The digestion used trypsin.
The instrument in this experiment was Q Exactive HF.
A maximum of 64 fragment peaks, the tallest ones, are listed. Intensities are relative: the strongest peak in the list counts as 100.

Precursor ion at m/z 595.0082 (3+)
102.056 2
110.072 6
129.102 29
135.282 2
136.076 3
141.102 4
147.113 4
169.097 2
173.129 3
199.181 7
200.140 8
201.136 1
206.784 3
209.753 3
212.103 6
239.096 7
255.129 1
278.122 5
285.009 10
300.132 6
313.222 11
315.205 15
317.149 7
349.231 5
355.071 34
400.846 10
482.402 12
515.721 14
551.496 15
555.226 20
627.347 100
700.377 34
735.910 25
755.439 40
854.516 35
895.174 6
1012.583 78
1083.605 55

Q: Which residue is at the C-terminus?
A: Lysine, written K.

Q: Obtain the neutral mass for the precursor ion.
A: 1782.003 Da; that is (m/z − 1.00728) times 3.

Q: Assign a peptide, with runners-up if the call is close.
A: AKLASSAAASAVKPNTPAK (prob. 99%)

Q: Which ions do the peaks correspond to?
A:
147.11  y1
315.21  y3
627.35  y6
755.44  y7
854.52  y8
1012.58  y10
1083.61  y11
700.38  y15^2+
735.91  y16^2+
200.14  b2
313.22  b3
129.10  y1-H2O
141.10  internal PA-CO
169.10  internal PA
212.10  internal PN